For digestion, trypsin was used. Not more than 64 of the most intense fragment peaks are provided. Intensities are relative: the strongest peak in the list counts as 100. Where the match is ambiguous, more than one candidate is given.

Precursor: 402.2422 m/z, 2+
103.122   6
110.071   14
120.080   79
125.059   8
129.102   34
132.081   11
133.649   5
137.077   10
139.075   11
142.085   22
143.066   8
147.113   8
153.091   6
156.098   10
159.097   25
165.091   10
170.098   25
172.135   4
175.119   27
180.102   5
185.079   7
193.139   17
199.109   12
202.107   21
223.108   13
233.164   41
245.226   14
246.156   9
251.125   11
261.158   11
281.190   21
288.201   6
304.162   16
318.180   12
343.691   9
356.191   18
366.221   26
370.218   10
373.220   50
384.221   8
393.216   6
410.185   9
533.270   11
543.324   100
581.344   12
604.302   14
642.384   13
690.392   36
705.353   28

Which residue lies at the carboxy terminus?
R = arginine.

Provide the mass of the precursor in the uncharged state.
Result 802.470 Da; calc: (m/z − 1.00728) × 2.

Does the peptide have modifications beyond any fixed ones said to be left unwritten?
Nope.

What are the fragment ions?
175.12 (y1), 373.22 (y3), 543.32 (y5), 690.39 (y6), 261.16 (b2), 318.18 (b3), 356.19 (y3-NH3), 233.16 (a2), 199.11 (int PT), 120.08 (F immonium)

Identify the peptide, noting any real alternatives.
LFGIPTR
Probability: 0.95

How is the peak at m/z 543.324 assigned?
Ion: y5. m/z: 543.324. Corresponds to the last 5 residues (GIPTR), charge 1+.

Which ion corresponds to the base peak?
The signal at m/z 543.324 is annotated y5: the last 5 residues (GIPTR), charge 1+.